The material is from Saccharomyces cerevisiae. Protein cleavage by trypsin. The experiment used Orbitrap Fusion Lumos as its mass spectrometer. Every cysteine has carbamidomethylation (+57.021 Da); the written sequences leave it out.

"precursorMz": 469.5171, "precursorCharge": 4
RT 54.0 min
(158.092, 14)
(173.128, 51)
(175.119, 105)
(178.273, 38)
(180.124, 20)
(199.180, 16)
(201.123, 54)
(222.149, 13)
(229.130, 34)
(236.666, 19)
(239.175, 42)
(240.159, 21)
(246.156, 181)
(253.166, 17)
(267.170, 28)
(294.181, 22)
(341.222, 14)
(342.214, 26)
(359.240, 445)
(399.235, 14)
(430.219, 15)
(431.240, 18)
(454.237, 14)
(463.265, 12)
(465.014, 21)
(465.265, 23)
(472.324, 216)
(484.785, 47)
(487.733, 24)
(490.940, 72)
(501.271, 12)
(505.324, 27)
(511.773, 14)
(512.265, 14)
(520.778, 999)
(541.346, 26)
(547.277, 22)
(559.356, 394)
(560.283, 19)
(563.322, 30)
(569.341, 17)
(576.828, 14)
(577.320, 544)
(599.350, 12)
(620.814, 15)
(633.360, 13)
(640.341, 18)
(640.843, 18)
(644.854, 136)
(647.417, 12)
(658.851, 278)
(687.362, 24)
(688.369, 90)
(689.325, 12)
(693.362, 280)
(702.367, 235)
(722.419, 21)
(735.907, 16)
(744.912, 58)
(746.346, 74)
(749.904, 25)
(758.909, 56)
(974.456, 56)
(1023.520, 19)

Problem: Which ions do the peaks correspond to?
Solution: [(175.12, "y1 +R"), (246.16, "y2 +A"), (359.24, "y3 +L"), (180.12, "y3^2"), (472.32, "y4 +L"), (236.67, "y4^2"), (559.36, "y5 +S"), (722.42, "y6 +Y"), (399.24, "b3 +IRE"), (569.34, "b5 +VA"), (463.27, "b8^2 +ARE"), (520.78, "b9^2 +D"), (577.32, "b10^2 +L"), (658.85, "b11^2 +Y"), (702.37, "b12^2 +S"), (758.91, "b13^2 +L"), (158.09, "y1-17"), (229.13, "y2-17"), (342.21, "y3-17"), (541.35, "y5-18"), (644.85, "y11-18^2"), (253.17, "b2-17"), (1023.52, "b9-17"), (511.77, "b9-18^2"), (512.27, "b9-17^2"), (693.36, "b12-18^2"), (749.90, "b13-18^2"), (465.01, "prec-18^4"), (465.27, "prec-17^4"), (173.13, "internal SL-28"), (201.12, "internal SL")]

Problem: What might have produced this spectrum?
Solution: IREVAAREDLYSLLAR
Conf.: near certain
Lower-ranked matches: nothing close